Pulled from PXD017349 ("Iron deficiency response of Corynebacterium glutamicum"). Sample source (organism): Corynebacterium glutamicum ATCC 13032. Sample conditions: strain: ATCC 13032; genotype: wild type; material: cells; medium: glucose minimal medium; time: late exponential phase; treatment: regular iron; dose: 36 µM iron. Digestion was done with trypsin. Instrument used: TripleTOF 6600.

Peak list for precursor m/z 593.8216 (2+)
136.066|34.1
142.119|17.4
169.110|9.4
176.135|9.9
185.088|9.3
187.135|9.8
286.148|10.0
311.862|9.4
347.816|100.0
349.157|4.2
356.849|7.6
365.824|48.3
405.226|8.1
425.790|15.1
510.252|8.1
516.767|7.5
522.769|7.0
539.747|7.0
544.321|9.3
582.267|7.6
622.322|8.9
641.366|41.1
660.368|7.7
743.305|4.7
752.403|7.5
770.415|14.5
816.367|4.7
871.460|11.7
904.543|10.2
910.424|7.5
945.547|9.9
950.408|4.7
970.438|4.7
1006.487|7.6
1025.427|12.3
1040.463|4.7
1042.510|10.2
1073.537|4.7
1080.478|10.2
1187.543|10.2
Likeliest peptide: LTTTEPAVQAR (prob. 0.99)
PTMs: none
Mass error: -5.6 ppm
Matched intensity: 17%
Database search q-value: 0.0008
Neutral mass: 1185.629 Da
Order taken from the database: A7-R11
Peaks accounted for: 544.321 y5, 641.366 y6, 752.403 y7-H2O, 770.415 y7, 871.460 y8, 1073.537 y10